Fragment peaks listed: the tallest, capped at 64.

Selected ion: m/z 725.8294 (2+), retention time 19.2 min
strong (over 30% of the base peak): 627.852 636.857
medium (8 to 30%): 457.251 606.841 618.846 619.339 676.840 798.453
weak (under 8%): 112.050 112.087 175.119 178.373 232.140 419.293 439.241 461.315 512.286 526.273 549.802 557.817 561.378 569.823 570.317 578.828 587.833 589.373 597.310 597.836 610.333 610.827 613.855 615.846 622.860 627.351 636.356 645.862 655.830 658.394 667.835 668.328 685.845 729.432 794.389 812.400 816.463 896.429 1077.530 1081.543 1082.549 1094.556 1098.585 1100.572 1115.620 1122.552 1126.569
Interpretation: [+304.2071]-RGAS[+79.9663]AS[+79.9663]PQGR
Certainty: secure, 99%
Also possible: none in contention
Error: -0.6 ppm | Explained intensity: 17% | Protein match: Serine/arginine repetitive matrix protein 1 (Srrm1, Q52KI8) | Position in protein: 720-729 | Species: Mus musculus | Observed mass: 1449.644 Da | Residues whose order the peaks leave open: G2-A3, S4-S6, P7-Q8
Ion assignments: 112.087 imm(R-NH3) | 175.119 y1 | 232.140 y2 | 439.241 y4-H2O | 457.251 y4 | 461.315 b1 | 526.273 y5-H3PO4 | 561.378 a3 | 589.373 b3 | 597.310 y6-H3PO4 | 658.394 b4-H3PO4 | 676.840 p-H3PO4^2 | 729.432 b5-H3PO4 | 896.429 b6-H3PO4

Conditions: The specimen is from Mus musculus. Sample details: material: pancreas tissue; extract: phosphopeptide enrichment (Fe-NTA). Digestion of the proteins employed trypsin. The measurements used Orbitrap Fusion Lumos as the mass spectrometer and HCD for fragmentation.